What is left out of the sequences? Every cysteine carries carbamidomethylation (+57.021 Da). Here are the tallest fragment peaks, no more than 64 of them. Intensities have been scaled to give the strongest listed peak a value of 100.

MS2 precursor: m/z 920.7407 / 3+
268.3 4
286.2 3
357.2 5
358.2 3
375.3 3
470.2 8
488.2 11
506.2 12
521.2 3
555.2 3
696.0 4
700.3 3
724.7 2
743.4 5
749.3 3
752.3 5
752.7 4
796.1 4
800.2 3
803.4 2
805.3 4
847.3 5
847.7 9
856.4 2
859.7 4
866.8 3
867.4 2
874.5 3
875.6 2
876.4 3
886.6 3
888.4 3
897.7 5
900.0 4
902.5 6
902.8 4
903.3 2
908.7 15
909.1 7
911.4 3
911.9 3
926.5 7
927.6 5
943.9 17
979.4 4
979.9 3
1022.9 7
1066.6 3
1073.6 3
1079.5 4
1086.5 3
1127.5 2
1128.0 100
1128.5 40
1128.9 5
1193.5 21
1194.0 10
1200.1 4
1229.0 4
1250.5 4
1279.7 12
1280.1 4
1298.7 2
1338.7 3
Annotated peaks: 1086.5 -> y8; 805.3 -> y13²⁺; 943.9 -> y16²⁺; 979.4 -> y17²⁺; 1022.9 -> y18²⁺; 1079.5 -> y19²⁺; 1128.0 -> y20²⁺; 1193.5 -> y21²⁺; 1229.0 -> y22²⁺; 1279.7 -> y23²⁺; 506.2 -> b5; 803.4 -> b8; 874.5 -> b9; 286.2 -> b3-H2O; 357.2 -> b4-H2O; 488.2 -> b5-H2O; 856.4 -> b9-H2O
Assignment: TTTAMPLSAGGYGYGMDNYRYPMSR
Certainty: confident
PTMs: none
Mass error: -5.0 ppm
Matched intensity: 48%
Bond coverage: 10 of 24
Protein's organism: Prymnesium parvum
Observed mass: 2759.200 Da
Residues the ladder does not order: G10-Y12, G13-D17, N18-R25

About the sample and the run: Sample organism: Prymnesium parvum. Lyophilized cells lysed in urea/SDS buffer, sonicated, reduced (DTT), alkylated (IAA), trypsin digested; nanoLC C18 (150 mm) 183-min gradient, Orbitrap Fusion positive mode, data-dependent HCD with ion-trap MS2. Recorded for this sample: strain: 12B1; material: lyophilized cell pellet; extract: tryptic peptides (urea/SDS lysate). Proteins were cut into peptides with trypsin. Run on Orbitrap Fusion, fragmented with CID. MS2 resolution: low (0.5 m/z tolerance).